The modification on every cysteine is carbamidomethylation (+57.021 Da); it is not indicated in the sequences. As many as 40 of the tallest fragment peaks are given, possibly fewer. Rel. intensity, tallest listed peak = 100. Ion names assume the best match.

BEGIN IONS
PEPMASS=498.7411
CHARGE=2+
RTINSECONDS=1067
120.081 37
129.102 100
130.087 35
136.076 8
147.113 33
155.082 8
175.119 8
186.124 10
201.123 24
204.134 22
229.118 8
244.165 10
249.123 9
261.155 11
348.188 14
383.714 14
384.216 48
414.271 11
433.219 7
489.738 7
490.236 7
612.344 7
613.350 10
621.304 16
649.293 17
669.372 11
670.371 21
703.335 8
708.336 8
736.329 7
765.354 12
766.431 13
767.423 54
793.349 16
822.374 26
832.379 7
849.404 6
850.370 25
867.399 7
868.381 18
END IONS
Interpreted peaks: 120.081 imm(F); 129.102 y1-H2O; 130.087 y1-NH3; 147.113 y1; 186.124 y2-H2O; 204.134 y2; 249.123 a2; 261.155 y3; 348.188 y4; 433.219 b3; 489.738 precursor-H2O^2+; 490.236 precursor-H2O^2+ 13C; 621.304 a5; 649.293 b5; 703.335 y7-NH3; 708.336 a6; 736.329 b6; 765.354 a7; 793.349 b7; 822.374 a8; 832.379 y8-NH3; 849.404 y8; 850.370 b8
Best candidate: FERSESGGK (confidence 99%)
Formula: C41H65N13O16 | Theoretical neutral mass: 995.4672 Da | Precursor mass error: +0.4 ppm | Explained intensity: 61% | Residues whose order the peaks leave open: E2-R3, S4-E5

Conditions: Recorded for this sample: run type: standard. The spectra were recorded with HCD fragmentation. Sample: chemically synthesised peptides.